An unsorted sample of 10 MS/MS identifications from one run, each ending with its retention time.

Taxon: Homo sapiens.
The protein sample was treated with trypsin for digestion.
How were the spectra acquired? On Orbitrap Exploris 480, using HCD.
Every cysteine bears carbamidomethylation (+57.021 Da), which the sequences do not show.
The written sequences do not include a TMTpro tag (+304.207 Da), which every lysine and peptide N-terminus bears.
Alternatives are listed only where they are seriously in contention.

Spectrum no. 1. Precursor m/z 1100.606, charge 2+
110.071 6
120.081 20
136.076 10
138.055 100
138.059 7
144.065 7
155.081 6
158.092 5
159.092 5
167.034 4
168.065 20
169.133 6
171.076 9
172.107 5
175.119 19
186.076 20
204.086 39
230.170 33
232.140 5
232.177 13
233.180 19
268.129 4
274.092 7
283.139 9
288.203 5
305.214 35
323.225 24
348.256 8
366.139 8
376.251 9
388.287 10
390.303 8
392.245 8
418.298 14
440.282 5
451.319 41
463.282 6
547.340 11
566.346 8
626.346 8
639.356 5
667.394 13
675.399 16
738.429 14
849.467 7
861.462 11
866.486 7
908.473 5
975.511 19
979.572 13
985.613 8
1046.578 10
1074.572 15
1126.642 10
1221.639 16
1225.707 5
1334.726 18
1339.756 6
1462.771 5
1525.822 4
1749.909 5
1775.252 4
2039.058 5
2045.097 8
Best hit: LEQGENVFLQATDK, confident, 99%
Peaks accounted for: 451.319 -> y1, 305.214 -> tag ion, 120.081 -> imm. F, 975.511 -> b6, 1334.726 -> b9, 675.399 -> b3, 1221.639 -> b8, 1074.572 -> b7, 738.429 -> y4, 418.298 -> b1, 667.394 -> y3, 979.572 -> y6, 861.462 -> b5, 547.340 -> b2, 1126.642 -> y7, 1046.578 -> a7, 566.346 -> y2, 390.303 -> a1, 866.486 -> y5, 849.467 -> y5-NH3, 1339.756 -> y9, 1749.909 -> b13, 1225.707 -> y8, 1462.771 -> b10, 1525.822 -> y11
Eluted at 88.9 min

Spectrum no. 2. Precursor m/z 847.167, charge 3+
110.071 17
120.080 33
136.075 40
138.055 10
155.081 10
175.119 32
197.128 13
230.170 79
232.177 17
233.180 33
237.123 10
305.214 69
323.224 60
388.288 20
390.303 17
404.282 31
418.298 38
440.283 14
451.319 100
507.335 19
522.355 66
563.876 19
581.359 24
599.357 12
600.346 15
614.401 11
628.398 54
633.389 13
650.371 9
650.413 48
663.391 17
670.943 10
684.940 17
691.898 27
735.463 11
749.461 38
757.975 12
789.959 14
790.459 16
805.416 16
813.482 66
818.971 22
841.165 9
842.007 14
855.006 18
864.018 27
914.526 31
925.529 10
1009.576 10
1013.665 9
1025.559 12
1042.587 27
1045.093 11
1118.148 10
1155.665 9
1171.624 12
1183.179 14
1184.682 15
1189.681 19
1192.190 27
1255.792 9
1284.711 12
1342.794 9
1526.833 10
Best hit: LYKLELEQTYQAK, confident, 99%
Peaks accounted for: 451.319 -> y1, 305.214 -> tag ion, 522.355 -> y2, 813.482 -> y4, 628.398 -> b5++, 650.413 -> y3, 136.075 -> imm. Y, 418.298 -> b1, 749.461 -> b7++, 914.526 -> y5, 864.018 -> b9++, 1042.587 -> y6, 581.359 -> b2, 563.876 -> b4++, 507.335 -> b3++, 855.006 -> b9-H2O++, 390.303 -> a1, 684.940 -> b6++, 633.389 -> y3-NH3, 1284.711 -> y8, 1025.559 -> y6-NH3, 1171.624 -> y7, 1045.093 -> b12++, 1009.576 -> b11++, 1526.833 -> y10, 1255.792 -> b5, 1013.665 -> b3, 841.165 -> precursor-H2O+++
Eluted at 83.5 min

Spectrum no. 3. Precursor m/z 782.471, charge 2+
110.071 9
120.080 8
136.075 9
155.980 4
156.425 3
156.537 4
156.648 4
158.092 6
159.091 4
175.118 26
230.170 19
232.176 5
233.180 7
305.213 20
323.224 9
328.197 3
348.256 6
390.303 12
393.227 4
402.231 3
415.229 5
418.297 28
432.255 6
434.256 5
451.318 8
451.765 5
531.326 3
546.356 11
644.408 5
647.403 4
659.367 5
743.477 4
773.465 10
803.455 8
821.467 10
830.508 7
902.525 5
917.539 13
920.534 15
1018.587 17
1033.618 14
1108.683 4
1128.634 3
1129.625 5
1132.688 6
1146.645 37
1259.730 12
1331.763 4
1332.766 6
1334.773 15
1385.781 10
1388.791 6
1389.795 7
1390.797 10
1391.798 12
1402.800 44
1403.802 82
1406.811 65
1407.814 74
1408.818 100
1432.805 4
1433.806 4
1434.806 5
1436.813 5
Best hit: LQTSSVLVSGLR, confident, 99%
Peaks accounted for: 1146.645 -> y11, 418.297 -> b1, 175.118 -> y1, 305.213 -> tag ion, 1018.587 -> y10, 920.534 -> b6, 1033.618 -> b7, 917.539 -> y9, 390.303 -> a1, 546.356 -> b2, 821.467 -> b5, 773.465 -> precursor-H2O++, 803.455 -> b5-H2O, 830.508 -> y8, 158.092 -> y1-NH3, 1132.688 -> b8, 432.255 -> y4, 1129.625 -> y11-NH3, 644.408 -> y6, 415.229 -> y4-NH3, 902.525 -> b6-H2O, 647.403 -> b3, 743.477 -> y7, 531.326 -> y5, 1128.634 -> y11-H2O, 328.197 -> y3-NH3
Eluted at 82.3 min

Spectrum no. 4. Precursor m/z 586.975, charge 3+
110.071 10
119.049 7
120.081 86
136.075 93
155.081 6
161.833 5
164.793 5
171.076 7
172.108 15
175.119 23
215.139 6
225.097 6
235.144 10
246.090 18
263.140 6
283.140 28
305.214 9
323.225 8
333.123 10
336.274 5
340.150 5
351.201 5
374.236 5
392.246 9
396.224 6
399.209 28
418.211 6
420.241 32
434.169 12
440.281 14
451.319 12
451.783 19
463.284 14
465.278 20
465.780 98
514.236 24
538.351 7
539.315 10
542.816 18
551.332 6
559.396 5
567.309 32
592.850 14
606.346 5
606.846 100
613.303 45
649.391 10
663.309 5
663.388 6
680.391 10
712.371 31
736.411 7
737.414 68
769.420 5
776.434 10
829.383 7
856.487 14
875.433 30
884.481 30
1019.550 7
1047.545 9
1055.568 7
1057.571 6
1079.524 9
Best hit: DFLGFYVVDSHR, confident, 99%
Peaks accounted for: 136.075 -> imm. Y, 120.081 -> imm. F, 737.414 -> b4, 613.303 -> y5, 567.309 -> b2, 420.241 -> b1, 712.371 -> y6, 884.481 -> b5, 875.433 -> y7, 399.209 -> y3, 514.236 -> y4, 175.119 -> y1, 856.487 -> a5, 539.315 -> a2, 110.071 -> imm. H, 235.144 -> internal YV-CO, 680.391 -> b3, 1047.545 -> b6, 392.246 -> a1, 1079.524 -> y9, 305.214 -> tag ion, 1019.550 -> a6, 225.097 -> internal SH, 263.140 -> internal YV
Eluted at 88.5 min

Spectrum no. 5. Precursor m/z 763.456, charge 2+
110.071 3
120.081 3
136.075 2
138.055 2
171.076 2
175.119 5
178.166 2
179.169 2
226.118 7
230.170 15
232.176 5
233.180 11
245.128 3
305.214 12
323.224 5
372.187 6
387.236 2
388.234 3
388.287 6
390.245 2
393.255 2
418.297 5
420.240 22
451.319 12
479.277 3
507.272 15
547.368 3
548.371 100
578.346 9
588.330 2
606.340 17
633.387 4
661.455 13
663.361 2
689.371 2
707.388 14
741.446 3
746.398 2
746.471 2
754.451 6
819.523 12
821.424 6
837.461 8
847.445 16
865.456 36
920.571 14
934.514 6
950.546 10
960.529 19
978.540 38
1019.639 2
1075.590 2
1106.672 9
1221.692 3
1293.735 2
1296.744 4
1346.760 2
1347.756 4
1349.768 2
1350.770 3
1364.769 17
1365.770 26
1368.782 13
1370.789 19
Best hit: DSVTGTLPK, confident, 99%
Peaks accounted for: 548.371 -> y2, 978.540 -> b7, 865.456 -> b6, 420.240 -> b1, 960.529 -> b7-H2O, 606.340 -> b3, 847.445 -> b6-H2O, 507.272 -> b2, 920.571 -> y6, 707.388 -> b4, 661.455 -> y3, 451.319 -> y1, 305.214 -> tag ion, 819.523 -> y5, 950.546 -> a7, 578.346 -> a3, 1106.672 -> y8, 837.461 -> a6, 754.451 -> precursor-H2O++, 479.277 -> a2, 689.371 -> b4-H2O, 588.330 -> b3-H2O, 746.398 -> b5-H2O, 1019.639 -> y7, 1075.590 -> b8
Eluted at 61.2 min

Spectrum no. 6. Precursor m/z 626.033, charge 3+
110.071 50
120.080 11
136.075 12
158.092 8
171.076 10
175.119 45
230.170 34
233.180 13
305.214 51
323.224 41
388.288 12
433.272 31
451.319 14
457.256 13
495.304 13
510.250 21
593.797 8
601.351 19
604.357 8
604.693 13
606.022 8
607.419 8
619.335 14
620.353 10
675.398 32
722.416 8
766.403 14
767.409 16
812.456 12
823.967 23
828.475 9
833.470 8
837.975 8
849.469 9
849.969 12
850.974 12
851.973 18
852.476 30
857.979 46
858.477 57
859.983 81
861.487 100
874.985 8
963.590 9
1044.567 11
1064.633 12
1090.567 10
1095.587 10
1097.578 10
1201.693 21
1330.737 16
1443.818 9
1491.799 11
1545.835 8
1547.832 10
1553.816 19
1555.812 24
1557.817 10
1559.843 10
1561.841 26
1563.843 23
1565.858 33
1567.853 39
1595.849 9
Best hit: QIEHTLNEKR, confident, 99%
Peaks accounted for: 305.214 -> tag ion, 110.071 -> imm. H, 175.119 -> y1, 675.398 -> b3, 433.272 -> b1, 1201.693 -> y7, 601.351 -> y7++, 1330.737 -> y8, 457.256 -> b5++, 1064.633 -> y6, 812.456 -> b4, 620.353 -> precursor-NH3+++, 963.590 -> y5, 1443.818 -> y9, 722.416 -> y9++, 158.092 -> y1-NH3, 607.419 -> y2
Eluted at 39.7 min

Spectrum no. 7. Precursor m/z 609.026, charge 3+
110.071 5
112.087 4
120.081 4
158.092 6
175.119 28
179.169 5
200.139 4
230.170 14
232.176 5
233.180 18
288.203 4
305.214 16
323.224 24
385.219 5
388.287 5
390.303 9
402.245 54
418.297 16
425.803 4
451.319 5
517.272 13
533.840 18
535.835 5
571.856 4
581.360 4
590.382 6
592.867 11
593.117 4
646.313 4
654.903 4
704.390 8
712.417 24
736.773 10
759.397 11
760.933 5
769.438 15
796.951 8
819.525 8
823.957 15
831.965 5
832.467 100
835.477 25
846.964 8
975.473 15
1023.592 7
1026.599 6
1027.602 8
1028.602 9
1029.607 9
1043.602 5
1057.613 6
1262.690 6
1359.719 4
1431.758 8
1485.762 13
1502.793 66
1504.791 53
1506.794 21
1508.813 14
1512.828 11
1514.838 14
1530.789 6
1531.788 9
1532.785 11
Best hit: LKSELEDNIR, confident, 99%
Peaks accounted for: 402.245 -> y3, 175.119 -> y1, 712.417 -> b7++, 533.840 -> b4++, 418.297 -> b1, 305.214 -> tag ion, 975.473 -> y8, 769.438 -> b8++, 517.272 -> y4, 759.397 -> y6, 390.303 -> a1, 704.390 -> y9++, 590.382 -> b5++, 158.092 -> y1-NH3, 385.219 -> y3-NH3, 288.203 -> y2, 425.803 -> b2++, 654.903 -> b6++, 112.087 -> imm. R-NH3, 646.313 -> y5
Eluted at 66.2 min

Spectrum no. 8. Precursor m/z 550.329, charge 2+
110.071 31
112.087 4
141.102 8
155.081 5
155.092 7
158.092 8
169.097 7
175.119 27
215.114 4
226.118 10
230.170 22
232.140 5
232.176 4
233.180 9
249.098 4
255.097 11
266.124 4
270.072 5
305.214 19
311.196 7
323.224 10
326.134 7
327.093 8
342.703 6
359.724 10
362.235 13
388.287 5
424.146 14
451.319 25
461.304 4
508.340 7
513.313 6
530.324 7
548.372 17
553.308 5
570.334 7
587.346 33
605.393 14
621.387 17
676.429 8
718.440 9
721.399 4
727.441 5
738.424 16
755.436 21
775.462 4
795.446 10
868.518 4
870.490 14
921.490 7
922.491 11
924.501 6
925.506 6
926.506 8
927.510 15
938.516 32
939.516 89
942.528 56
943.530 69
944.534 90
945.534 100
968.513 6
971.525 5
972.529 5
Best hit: GPAGPALGR, confident, 99%
Peaks accounted for: 587.346 -> b4, 175.119 -> y1, 755.436 -> b6, 305.214 -> tag ion, 738.424 -> y8, 362.235 -> b1, 158.092 -> y1-NH3, 530.324 -> b3, 570.334 -> y6, 513.313 -> y5, 232.140 -> y2, 727.441 -> a6, 553.308 -> y6-NH3, 112.087 -> imm. R-NH3, 868.518 -> b7, 215.114 -> y2-NH3, 721.399 -> y8-NH3
Eluted at 40.6 min

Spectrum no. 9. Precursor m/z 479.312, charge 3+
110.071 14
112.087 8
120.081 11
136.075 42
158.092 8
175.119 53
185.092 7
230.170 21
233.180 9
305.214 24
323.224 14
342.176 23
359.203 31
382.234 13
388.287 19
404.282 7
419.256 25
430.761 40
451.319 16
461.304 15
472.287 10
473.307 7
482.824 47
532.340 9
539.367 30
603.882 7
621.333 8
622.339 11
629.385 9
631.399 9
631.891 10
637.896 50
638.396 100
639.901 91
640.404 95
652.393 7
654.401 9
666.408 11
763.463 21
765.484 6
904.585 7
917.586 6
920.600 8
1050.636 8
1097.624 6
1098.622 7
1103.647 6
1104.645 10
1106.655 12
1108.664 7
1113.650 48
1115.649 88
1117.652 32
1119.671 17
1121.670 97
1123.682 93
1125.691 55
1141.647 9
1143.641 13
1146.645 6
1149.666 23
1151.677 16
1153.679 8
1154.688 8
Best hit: NIKIPSR, confident, 99%
Peaks accounted for: 175.119 -> y1, 482.824 -> b3++, 359.203 -> y3, 539.367 -> b4++, 419.256 -> b1, 305.214 -> tag ion, 342.176 -> y3-NH3, 472.287 -> y4, 532.340 -> b2, 158.092 -> y1-NH3, 112.087 -> imm. R-NH3, 473.307 -> precursor-H2O+++, 904.585 -> y5
Eluted at 48.1 min

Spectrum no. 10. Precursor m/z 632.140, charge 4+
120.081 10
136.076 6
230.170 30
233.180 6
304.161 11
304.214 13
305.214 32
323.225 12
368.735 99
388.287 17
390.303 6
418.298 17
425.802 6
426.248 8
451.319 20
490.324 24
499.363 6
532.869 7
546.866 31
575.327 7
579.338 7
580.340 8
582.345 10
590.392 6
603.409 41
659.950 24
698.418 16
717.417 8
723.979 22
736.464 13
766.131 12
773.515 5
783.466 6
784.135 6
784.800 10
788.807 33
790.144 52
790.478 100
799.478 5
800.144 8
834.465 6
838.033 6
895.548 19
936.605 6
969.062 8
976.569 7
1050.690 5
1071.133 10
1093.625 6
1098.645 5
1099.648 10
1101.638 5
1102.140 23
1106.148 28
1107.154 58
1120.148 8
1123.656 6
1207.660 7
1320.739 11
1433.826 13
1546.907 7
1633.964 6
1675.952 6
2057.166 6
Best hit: LKEILLQVEDERK, confident, 99%
Peaks accounted for: 368.735 -> y3++, 603.409 -> b5++, 305.214 -> tag ion, 546.866 -> b4++, 659.950 -> b6++, 490.324 -> b3++, 723.979 -> b7++, 451.319 -> y1, 895.548 -> b10++, 418.298 -> b1, 1433.826 -> y9, 736.464 -> y3, 304.214 -> y2++, 1320.739 -> y8, 426.248 -> y4++, 717.417 -> y9++, 1546.907 -> y10, 1207.660 -> y7, 590.392 -> y2-NH3, 425.802 -> b2++, 834.465 -> y4-NH3, 390.303 -> a1, 838.033 -> b9++, 1675.952 -> y11, 773.515 -> b8++
Eluted at 89.9 min